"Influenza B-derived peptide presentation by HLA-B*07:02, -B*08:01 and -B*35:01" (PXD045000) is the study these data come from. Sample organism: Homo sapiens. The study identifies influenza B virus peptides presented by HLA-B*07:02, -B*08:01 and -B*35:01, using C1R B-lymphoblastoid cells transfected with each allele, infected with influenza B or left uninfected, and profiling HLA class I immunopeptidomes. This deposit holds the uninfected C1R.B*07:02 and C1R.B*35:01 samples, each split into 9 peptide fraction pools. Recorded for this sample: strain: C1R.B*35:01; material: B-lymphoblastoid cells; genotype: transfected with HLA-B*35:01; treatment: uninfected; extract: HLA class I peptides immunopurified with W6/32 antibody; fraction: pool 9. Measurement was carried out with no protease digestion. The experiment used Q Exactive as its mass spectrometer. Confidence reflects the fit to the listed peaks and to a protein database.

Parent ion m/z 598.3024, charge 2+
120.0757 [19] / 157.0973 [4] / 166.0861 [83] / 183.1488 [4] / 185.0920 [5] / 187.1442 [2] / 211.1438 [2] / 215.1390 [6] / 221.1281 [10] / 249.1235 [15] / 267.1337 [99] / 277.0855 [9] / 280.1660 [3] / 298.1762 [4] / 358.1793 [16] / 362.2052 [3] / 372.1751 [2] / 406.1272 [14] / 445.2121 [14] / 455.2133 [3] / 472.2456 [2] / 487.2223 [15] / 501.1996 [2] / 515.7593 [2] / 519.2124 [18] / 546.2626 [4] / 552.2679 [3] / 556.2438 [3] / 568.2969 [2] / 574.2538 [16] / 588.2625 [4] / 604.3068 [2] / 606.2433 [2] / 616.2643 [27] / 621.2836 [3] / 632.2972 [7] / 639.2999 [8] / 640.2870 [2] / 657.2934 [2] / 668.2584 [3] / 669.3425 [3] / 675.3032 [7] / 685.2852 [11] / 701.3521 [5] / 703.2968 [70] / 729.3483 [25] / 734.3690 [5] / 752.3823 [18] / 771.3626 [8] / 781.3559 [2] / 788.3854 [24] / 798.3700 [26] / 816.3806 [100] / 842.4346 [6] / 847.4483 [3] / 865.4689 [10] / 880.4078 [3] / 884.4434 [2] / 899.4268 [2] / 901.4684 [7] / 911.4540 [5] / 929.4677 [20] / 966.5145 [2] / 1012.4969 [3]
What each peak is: 166.0861 is y1 | 267.1337 is y2 | 185.0920 is b2 | 298.1762 is b3 | 445.2121 is b4 | 574.2538 is b5 | 703.2968 is b6 | 816.3806 is b7 | 929.4677 is b8 | 249.1235 is y2-H2O | 362.2052 is y3-H2O | 880.4078 is y7-H2O | 280.1660 is b3-H2O | 556.2438 is b5-H2O | 639.2999 is b6-CH4SO | 685.2852 is b6-H2O | 752.3823 is b7-CH4SO | 798.3700 is b7-H2O | 865.4689 is b8-CH4SO | 911.4540 is b8-H2O | 966.5145 is b9-CH4SO | 1012.4969 is b9-H2O | 157.0973 is a2 | 546.2626 is a5 | 675.3032 is a6 | 788.3854 is a7 | 901.4684 is a8 | 183.1488 is int PI-CO | 187.1442 is int IT-CO | 211.1438 is int PI | 215.1390 is int IT | 277.0855 is int M[Oxidation]E | 358.1793 is int PIM[Oxidation] | 372.1751 is int EEL | 406.1272 is int M[Oxidation]EE | 487.2223 is int PIM[Oxidation]E | 519.2124 is int IM[Oxidation]EE | 616.2643 is int PIM[Oxidation]EE | 729.3483 is int PIM[Oxidation]EEL
Putative IDs:
- SPIM[Oxidation]EELITF, confident
Modifications: oxidation on M4
Chemical formula: C54H86N10O18S
Precursor error: +5.0 ppm
Intensity explained: 87%
Bonds covered: 8 of 9
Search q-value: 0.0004